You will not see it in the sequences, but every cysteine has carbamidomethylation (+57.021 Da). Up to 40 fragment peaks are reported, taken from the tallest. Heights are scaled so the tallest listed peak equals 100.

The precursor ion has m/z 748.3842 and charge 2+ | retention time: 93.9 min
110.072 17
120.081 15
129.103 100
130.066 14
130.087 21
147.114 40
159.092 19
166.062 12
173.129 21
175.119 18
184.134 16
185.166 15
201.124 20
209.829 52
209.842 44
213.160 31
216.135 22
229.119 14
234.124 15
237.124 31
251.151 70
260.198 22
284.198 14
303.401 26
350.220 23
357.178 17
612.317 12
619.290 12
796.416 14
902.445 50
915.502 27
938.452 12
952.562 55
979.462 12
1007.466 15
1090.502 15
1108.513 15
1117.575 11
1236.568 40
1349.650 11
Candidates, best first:
  SLADRDYWTQIK	strong
PTMs: none
Molecular formula: C67H102N18O21
Mass error: +4.8 ppm
Share of listed intensity explained: 35%
Cleavages seen: 5 of 11
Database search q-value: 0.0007
From protein: Presenilins-associated rhomboid-like protein, mitochondrial (rho-7, A1Z8R8)
Precursor neutral mass: 1494.754 Da
Fragment annotation: y1-H2O 129.103; y1-NH3 130.087; y1 147.114; imm. W 159.092; a2 173.129; b2 201.124; y2 260.198; a8 979.462; b8 1007.466; b9-H2O 1090.502; b9 1108.513; b10 1236.568; b11 1349.650

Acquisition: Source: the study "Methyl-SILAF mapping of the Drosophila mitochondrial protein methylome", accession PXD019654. This sample is of Drosophila melanogaster origin. Protease for the digest: trypsin. Fragmented using HCD.